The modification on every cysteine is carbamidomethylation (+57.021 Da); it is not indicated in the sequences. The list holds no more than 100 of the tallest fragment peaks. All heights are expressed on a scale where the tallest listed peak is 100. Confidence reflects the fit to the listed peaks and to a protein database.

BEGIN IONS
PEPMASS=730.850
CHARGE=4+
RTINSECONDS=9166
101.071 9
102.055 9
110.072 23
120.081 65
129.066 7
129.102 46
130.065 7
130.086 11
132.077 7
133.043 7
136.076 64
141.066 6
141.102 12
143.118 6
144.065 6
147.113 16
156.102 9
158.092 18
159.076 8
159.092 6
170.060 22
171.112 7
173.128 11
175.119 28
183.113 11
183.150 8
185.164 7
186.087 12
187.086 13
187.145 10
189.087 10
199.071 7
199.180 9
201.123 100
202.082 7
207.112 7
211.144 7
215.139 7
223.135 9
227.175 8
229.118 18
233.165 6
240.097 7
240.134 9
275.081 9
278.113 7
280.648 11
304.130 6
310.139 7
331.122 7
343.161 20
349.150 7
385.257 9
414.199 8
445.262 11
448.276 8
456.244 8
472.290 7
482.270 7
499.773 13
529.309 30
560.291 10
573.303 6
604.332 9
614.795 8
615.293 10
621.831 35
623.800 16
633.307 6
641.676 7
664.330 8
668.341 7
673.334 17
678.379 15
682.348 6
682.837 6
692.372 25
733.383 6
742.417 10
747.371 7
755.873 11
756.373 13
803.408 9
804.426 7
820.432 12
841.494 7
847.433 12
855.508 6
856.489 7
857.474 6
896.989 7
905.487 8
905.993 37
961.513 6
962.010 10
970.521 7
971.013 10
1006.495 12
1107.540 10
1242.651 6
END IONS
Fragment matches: 175.119 (y1 +R), 445.262 (y3 +RN), 223.135 (y3 2+), 560.291 (y4 +D), 280.648 (y4 2+), 499.773 (y8 2+), 573.303 (y9 2+ +F), 1242.651 (y10 +P), 621.831 (y10 2+), 678.379 (y11 2+ +L), 742.417 (y12 2+ +K), 857.474 (y14 2+ +TE), 905.993 (y15 2+ +P), 604.332 (y15 3+), 970.521 (y16 2+ +E), 229.118 (b2 +DI), 343.161 (b3 +N), 414.199 (b4 +A), 158.092 (y1-NH3), 896.989 (y15-H2O 2+), 961.513 (y16-H2O 2+), 962.010 (y16-NH3 2+), 201.123 (a2), 183.150 (internal LP-CO), 186.087 (internal NA), 199.180 (internal II-CO), 211.144 (internal LP), 227.175 (internal II), 349.150 (internal NAY), 456.244 (internal PTEK), 102.055 (immonium E), 120.081 (immonium F), 133.043 (immonium C(cam)), 136.076 (immonium Y)
Proposed peptides:
1) DINAYN[Deamidated]CEEPTEKLPFPIIDDRNR - probable, 95%
Modifications: deamidation on N6
Formula: C126H194N34O44S
Share of listed intensity explained: 48%
Bond coverage: 14 of 23
Protein match: Peroxiredoxin-6 (PRDX6, P30041)
Location: 85-108
Species: Homo sapiens
Residues the ladder does not order: D1-I2, Y5-E8, T11-E12, P17-D20, R22-N23

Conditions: Origin (species): Homo sapiens. The enzyme used for digestion was trypsin. The data were collected using HCD fragmentation.